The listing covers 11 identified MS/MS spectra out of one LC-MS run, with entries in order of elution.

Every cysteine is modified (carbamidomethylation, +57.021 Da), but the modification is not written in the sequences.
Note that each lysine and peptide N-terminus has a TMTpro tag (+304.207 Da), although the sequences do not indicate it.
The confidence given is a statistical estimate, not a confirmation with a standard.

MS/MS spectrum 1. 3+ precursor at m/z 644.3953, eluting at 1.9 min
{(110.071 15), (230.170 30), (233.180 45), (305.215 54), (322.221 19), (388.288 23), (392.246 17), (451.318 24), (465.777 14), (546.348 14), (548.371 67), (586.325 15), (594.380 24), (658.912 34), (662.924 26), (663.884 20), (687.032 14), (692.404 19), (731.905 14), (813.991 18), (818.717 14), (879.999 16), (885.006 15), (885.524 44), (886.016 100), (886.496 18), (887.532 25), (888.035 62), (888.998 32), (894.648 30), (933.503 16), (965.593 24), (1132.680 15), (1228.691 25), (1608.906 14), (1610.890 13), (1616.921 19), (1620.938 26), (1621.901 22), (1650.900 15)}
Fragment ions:
451.318: y_1
548.371: y_2
662.924: y_7^2
392.246: b_1
692.404: b_8^2
305.215: whole tag
Best candidate: SQSSLSGKPK, 90%
Modifications: only the fixed ones
Elemental formula: C66[13C]21H150N16[15N]6O25
Species: Homo sapiens
Measured neutral mass: 1930.164 Da

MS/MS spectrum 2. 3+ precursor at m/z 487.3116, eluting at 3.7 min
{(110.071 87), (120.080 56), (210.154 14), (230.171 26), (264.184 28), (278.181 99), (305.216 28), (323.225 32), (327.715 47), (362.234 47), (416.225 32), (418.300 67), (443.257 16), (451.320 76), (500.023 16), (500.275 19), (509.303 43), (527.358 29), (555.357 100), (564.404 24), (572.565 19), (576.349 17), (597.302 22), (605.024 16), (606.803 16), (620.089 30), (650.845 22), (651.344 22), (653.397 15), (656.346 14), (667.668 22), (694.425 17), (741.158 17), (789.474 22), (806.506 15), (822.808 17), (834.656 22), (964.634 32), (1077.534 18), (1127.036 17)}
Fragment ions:
451.320: y_1
564.404: y_2
806.506: y_5
418.300: b_1
555.357: b_2
278.181: b_2^2
327.715: b_3^2
789.474: y_5-NH3
527.358: a_2
110.071: immonium H
305.216: whole tag
Best candidate: LHVAGNLK, 95%
Modifications: only the fixed ones
Elemental formula: C54[13C]14H116N14[15N]4O16
Species: Homo sapiens
Measured neutral mass: 1458.913 Da

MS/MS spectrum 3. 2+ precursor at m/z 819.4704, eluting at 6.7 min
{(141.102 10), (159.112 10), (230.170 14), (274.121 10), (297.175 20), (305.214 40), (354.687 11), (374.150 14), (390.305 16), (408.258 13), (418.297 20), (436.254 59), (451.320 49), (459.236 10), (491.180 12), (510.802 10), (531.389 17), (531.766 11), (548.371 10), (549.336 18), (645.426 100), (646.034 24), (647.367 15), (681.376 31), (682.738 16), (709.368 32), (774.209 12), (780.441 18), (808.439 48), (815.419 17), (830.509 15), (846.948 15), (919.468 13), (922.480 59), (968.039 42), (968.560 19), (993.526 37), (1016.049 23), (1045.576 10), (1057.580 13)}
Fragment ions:
451.320: y_1
548.371: y_2
645.426: y_3
830.509: y_5
436.254: b_1
549.336: b_2
709.368: b_3
808.439: b_4
922.480: b_5
993.526: b_6
408.258: a_1
681.376: a_3
780.441: a_4
274.121: LC internal
374.150: CVN internal
305.214: whole tag
Best candidate: MLCVNAPPK, 99%
Modifications: only the fixed ones
Elemental formula: C60[13C]14H126N14[15N]4O18S2
Species: Homo sapiens
Measured neutral mass: 1636.926 Da

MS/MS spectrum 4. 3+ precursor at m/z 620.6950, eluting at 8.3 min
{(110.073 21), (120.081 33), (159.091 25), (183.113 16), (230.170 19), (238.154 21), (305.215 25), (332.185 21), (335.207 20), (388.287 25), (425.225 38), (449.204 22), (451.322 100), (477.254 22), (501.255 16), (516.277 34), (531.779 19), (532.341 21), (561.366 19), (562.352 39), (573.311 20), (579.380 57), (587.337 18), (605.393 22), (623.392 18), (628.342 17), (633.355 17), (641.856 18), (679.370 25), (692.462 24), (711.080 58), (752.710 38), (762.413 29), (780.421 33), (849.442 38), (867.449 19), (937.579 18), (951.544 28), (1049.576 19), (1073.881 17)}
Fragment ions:
451.322: y_1
579.380: y_2
692.462: y_3
679.370: b_3
780.421: b_4
867.449: b_5
561.366: y_2-H2O
562.352: y_2-NH3
762.413: b_4-H2O
849.442: b_5-H2O
1049.576: b_7-H2O
159.091: immonium W
305.215: whole tag
Best candidate: TSWTSLSTIQK, 99%
Modifications: only the fixed ones
Elemental formula: C71[13C]14H140N16[15N]4O25
Species: Homo sapiens
Measured neutral mass: 1859.063 Da

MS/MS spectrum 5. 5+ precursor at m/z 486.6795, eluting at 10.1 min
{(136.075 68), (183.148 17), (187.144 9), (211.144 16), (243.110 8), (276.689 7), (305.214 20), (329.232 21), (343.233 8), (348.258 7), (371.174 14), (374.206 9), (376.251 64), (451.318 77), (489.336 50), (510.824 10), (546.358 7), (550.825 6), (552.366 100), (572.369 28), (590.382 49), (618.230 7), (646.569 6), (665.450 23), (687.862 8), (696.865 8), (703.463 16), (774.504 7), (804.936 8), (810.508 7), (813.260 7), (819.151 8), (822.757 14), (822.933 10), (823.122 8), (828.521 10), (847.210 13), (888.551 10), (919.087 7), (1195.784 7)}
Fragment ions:
451.318: y_1
552.366: y_2
276.689: y_2^2
665.450: y_3
828.521: y_4
376.251: b_1
489.336: b_2
590.382: b_3
703.463: b_4
774.504: b_5
888.551: b_6
810.508: y_4-H2O
510.824: y_6-H2O^2
572.369: b_3-H2O
348.258: a_1
183.148: PL-CO internal
211.144: PL internal
243.110: NQ internal
371.174: CPL internal
374.206: PLY internal
136.075: immonium Y
305.214: whole tag
Best candidate: AITIANQTNCPLYITK, 99%
Modifications: only the fixed ones
Elemental formula: C96[13C]14H183N23[15N]4O31S
Species: Homo sapiens
Measured neutral mass: 2428.361 Da

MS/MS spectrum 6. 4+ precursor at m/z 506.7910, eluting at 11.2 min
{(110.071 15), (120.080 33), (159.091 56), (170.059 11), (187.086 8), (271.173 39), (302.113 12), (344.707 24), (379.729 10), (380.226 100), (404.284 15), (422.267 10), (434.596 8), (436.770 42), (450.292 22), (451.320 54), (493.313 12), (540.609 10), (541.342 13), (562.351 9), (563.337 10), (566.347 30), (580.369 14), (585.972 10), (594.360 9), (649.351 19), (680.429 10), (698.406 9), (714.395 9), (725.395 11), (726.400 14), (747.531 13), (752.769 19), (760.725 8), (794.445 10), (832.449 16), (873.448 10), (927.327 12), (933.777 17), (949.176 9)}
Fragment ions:
451.320: y_1
580.369: y_2
404.284: b_1
541.342: b_2
271.173: b_2^2
344.707: b_3^2
380.226: b_4^2
436.770: b_5^2
493.313: b_6^2
562.351: y_2-H2O
563.337: y_2-NH3
302.113: WD internal
110.071: immonium H
120.080: immonium F
159.091: immonium W
Best candidate: VHFALLGTWDEK, 99%
Modifications: only the fixed ones
Elemental formula: C83[13C]14H148N18[15N]4O24
Species: Homo sapiens
Measured neutral mass: 2023.135 Da

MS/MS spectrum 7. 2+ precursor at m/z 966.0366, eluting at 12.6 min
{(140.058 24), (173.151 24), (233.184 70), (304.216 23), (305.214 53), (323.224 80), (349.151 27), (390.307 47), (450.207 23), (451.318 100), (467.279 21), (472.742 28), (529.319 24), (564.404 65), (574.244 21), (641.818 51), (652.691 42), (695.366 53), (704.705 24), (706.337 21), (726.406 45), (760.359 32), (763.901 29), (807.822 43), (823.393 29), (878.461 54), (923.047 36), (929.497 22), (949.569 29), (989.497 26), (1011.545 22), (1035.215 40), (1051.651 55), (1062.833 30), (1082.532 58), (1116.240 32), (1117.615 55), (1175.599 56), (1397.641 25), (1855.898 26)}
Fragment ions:
451.318: y_1
564.404: y_2
695.366: b_3
1082.532: b_6
305.214: whole tag
Best candidate: FDQVCQWVLK, 90%
Modifications: only the fixed ones
Elemental formula: C77[13C]14H141N17[15N]4O22S
Species: Homo sapiens
Measured neutral mass: 1930.059 Da

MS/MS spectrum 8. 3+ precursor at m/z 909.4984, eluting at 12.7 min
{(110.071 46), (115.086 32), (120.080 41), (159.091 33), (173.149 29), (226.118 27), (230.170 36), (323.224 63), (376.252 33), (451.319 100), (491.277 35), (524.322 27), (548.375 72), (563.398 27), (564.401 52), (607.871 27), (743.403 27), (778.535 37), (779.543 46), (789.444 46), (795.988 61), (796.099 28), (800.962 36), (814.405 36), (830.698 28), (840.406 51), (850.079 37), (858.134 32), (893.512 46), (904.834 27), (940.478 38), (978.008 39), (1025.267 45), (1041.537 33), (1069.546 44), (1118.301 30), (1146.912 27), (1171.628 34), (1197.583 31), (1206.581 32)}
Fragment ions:
451.319: y_1
564.401: y_2
778.535: y_4
376.252: b_1
491.277: b_2
840.406: b_5
110.071: immonium H
159.091: immonium W
Best candidate: ADGEYWLGLQNM(+15.99)HLLTLK, 90%
Modifications: oxidation on M12
Elemental formula: C112[13C]14H198N26[15N]4O34S
Species: Homo sapiens
Measured neutral mass: 2725.473 Da

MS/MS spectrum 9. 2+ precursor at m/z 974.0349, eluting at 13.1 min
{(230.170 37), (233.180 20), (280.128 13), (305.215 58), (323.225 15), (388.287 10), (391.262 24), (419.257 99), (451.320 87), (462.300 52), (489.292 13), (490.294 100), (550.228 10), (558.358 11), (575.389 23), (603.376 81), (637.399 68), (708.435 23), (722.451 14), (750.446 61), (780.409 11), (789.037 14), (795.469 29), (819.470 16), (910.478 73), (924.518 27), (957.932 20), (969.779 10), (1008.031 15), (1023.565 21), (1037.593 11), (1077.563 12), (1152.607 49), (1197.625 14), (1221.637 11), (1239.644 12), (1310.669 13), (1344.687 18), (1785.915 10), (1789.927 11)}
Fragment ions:
451.320: y_1
637.399: y_2
708.435: y_3
795.469: y_4
924.518: y_5
1037.593: y_6
1197.625: y_7
1344.687: y_8
419.257: b_1
490.294: b_2
603.376: b_3
750.446: b_4
910.478: b_5
1023.565: b_6
1152.607: b_7
1239.644: b_8
1310.669: b_9
1221.637: b_8-H2O
391.262: a_1
462.300: a_2
575.389: a_3
722.451: a_4
305.215: whole tag
Best candidate: NALFCLESAWK, 99%
Modifications: only the fixed ones
Elemental formula: C77[13C]14H141N17[15N]4O23S
Species: Homo sapiens
Measured neutral mass: 1946.055 Da

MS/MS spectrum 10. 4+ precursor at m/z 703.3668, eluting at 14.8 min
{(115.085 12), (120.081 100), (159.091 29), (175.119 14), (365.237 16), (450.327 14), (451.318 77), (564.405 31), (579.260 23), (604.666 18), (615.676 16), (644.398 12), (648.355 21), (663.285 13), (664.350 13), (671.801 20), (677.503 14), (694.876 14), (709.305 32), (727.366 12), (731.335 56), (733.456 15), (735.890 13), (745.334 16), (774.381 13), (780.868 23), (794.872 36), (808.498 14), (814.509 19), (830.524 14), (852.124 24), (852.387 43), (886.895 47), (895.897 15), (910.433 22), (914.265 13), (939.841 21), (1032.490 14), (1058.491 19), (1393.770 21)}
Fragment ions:
451.318: y_1
564.405: y_2
579.260: b_6^2
671.801: b_8^2
745.334: b_9^2
794.872: b_10^2
852.387: b_11^2
895.897: b_12^2
663.285: b_8-NH3^2
886.895: b_12-H2O^2
1058.491: b_15-H2O^2
120.081: immonium F
Best candidate: MCNFHYQGFVDSITELLK, 90%
Modifications: only the fixed ones
Elemental formula: C115[13C]14H198N26[15N]4O35S2
Species: Homo sapiens
Measured neutral mass: 2809.438 Da

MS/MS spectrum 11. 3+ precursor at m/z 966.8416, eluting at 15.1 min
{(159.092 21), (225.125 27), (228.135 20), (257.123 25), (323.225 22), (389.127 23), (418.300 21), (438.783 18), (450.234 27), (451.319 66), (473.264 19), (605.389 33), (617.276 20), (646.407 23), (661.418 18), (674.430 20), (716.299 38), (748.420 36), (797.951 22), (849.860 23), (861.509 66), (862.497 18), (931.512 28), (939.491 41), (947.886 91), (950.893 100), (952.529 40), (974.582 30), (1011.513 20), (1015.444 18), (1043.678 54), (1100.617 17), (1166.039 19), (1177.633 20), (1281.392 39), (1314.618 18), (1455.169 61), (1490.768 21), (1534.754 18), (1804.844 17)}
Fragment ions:
451.319: y_1
952.529: y_5
418.300: b_1
748.420: b_4
861.509: b_5
974.582: b_6
661.418: y_3-NH3
605.389: a_3
389.127: CNN internal
159.092: immonium W
Best candidate: LSQDILCDALQQWACNNIK, 90%
Modifications: only the fixed ones
Elemental formula: C113[13C]14H206N30[15N]4O38S2
Species: Homo sapiens
Measured neutral mass: 2897.503 Da

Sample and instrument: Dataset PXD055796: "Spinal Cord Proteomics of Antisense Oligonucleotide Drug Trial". The sample was prepared from Homo sapiens. Conditions of this sample: run type: fraction series; material: spinal cord tissue; extract: high-pH reversed-phase peptide fraction; fraction: 24. The protease here was trypsin. Mass spectrometer: Orbitrap Astral. Fragmentation method: HCD.